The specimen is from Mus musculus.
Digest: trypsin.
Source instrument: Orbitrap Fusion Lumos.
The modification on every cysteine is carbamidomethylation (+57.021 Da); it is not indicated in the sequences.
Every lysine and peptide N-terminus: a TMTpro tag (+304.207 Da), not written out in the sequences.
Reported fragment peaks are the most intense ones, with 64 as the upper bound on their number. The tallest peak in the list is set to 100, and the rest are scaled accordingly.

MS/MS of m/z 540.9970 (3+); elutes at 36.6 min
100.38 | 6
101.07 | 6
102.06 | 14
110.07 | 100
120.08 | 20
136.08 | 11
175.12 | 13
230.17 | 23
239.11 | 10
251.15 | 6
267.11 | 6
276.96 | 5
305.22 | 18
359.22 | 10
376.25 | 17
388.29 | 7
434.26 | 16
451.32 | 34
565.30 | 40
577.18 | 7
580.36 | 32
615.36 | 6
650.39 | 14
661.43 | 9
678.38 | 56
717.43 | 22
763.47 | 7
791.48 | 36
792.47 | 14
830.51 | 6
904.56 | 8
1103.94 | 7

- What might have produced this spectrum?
  EMLLLHEK
How sure: 0.99

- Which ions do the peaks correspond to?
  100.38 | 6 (none)
101.07 | 6 (none)
102.06 | 14 (immonium E)
110.07 | 100 (immonium H)
120.08 | 20 (none)
136.08 | 11 (none)
175.12 | 13 (none)
230.17 | 23 (none)
239.11 | 10 (HE-CO internal)
251.15 | 6 (LH internal)
267.11 | 6 (HE internal)
276.96 | 5 (none)
305.22 | 18 (intact tag)
359.22 | 10 (y3^2)
376.25 | 17 (none)
388.29 | 7 (none)
434.26 | 16 (b1)
451.32 | 34 (y1)
565.30 | 40 (b2)
577.18 | 7 (none)
580.36 | 32 (y2)
615.36 | 6 (none)
650.39 | 14 (a3)
661.43 | 9 (none)
678.38 | 56 (b3)
717.43 | 22 (y3)
763.47 | 7 (a4)
791.48 | 36 (b4)
792.47 | 14 (none)
830.51 | 6 (y4)
904.56 | 8 (b5)
1103.94 | 7 (none)